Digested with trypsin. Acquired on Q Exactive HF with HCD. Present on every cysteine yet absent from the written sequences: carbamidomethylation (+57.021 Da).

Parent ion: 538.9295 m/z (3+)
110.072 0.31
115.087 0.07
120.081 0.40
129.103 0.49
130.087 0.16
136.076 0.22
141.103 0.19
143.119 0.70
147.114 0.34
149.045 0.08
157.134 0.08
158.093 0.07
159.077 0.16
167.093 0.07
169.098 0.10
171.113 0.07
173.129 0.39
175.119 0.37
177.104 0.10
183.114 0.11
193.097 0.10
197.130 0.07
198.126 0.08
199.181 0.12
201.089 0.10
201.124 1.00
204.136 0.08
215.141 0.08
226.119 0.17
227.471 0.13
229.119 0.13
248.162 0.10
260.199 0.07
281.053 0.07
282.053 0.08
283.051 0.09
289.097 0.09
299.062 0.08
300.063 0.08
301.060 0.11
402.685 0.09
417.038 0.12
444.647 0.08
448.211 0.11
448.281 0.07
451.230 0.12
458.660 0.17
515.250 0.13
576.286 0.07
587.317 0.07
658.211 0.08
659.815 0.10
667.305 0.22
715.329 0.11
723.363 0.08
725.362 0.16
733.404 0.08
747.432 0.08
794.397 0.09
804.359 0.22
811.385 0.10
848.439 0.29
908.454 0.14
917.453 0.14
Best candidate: APQCAGIIHTDFER
Certainty: confident, 99%
Formula: C69H107N21O22S; Monoisotopic mass: 1613.7620 Da; Mass error: +2.9 ppm; Explained intensity: 28%; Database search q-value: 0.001; Precursor neutral mass: 1613.767 Da; Order not fixed by the main ion series: C4-I7, T10-D11, F12-E13
Annotation:
110.072 → Imm-H
120.081 → Imm-F
141.103 → a2
158.093 → y1-NH3
169.098 → b2
175.119 → y1
226.119 → y3^2
289.097 → internal CAG
402.685 → y6^2
451.230 → y3
515.250 → y13^3
659.815 → y11^2
667.305 → y5
715.329 → y12-NH3^2
804.359 → y6
917.453 → y7